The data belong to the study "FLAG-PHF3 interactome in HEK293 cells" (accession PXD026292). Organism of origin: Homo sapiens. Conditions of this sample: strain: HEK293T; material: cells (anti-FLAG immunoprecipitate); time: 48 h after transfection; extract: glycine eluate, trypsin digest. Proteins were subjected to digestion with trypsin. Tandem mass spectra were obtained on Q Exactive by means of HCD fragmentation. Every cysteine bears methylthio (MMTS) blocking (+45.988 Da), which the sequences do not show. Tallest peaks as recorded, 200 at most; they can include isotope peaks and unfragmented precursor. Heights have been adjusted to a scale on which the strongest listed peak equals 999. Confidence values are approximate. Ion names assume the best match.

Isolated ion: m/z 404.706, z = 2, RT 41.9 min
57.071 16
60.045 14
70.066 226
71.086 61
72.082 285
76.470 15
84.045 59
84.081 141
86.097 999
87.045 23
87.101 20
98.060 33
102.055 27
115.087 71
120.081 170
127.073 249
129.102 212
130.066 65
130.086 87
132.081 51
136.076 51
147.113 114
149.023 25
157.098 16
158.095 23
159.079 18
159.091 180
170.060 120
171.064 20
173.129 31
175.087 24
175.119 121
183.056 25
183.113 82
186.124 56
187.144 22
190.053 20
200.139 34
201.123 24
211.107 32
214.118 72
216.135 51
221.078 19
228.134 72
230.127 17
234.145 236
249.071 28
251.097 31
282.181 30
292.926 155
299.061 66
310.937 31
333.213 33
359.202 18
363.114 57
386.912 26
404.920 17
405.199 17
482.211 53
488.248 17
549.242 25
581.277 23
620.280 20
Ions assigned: y1 147.113; y2 234.145; y3 333.213; y4 482.211; y5 581.277; b2 228.134; y1-H2O 129.102; y1-NH3 130.086; y2-H2O 216.135; b2-NH3 211.107; a2 200.139; internal-NV-CO 186.124; internal-NV 214.118; internal-VC-CO 221.078; internal-VC 249.071; internal-NVC 363.114; immonium S 60.045; immonium V 72.082; immonium K-NH3 84.081; immonium L/I 86.097; immonium L/I 13C 87.101
Call: LNVCVSK, probability 99%
Modified residues: only the fixed ones; Explained intensity: 53%; Backbone bonds with an ion: 5 of 6; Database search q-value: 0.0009; Order not fixed by the main ion series: L1-N2